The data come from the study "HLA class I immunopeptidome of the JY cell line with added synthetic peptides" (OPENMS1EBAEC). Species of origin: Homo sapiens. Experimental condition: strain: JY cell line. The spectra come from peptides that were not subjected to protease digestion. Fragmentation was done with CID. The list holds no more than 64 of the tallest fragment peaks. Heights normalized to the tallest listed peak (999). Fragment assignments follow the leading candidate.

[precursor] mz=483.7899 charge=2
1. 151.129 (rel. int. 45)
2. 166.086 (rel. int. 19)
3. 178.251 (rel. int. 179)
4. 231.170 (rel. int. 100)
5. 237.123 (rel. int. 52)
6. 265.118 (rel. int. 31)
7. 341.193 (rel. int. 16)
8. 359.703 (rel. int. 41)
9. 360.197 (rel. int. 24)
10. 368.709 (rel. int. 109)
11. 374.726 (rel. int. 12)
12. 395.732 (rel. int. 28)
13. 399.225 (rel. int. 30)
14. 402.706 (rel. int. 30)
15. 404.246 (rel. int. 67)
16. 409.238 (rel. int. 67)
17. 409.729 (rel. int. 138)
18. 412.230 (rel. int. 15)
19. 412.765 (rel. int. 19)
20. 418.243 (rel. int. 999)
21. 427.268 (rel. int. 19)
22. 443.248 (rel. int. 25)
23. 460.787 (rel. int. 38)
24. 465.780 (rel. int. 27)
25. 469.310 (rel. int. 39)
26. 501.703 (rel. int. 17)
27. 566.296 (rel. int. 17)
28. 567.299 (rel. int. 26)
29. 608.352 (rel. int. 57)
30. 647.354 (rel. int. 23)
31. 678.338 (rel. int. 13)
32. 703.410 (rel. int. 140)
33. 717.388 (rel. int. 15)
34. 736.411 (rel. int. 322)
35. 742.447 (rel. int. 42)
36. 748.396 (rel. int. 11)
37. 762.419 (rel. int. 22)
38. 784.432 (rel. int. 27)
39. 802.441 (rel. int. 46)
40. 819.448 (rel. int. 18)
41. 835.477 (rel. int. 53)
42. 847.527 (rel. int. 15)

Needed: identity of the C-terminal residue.
The residue is leucine or isoleucine (L/I).

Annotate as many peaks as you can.
231.170: y2 +VI, 341.193: b3 +SPR, 412.230: b4 +A, 608.352: b6 +PV, 736.411: b7 +Q, 368.709: b7²⁺, 835.477: b8 +V, 418.243: b8²⁺, 359.703: b7-H2O²⁺, 360.197: b7-NH3²⁺, 409.238: b8-H2O²⁺, 409.729: b8-NH3²⁺

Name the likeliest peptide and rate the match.
SPRAPVQVI - 99%

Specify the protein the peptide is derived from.
Proteasomal ATPase-associated factor 1 (PAAF1, Q9BRP4), residues 310 to 318.

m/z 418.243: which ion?
At m/z 418.243 the ion is b8²⁺, which denotes the first 8 residues (SPRAPVQV), charge 2+.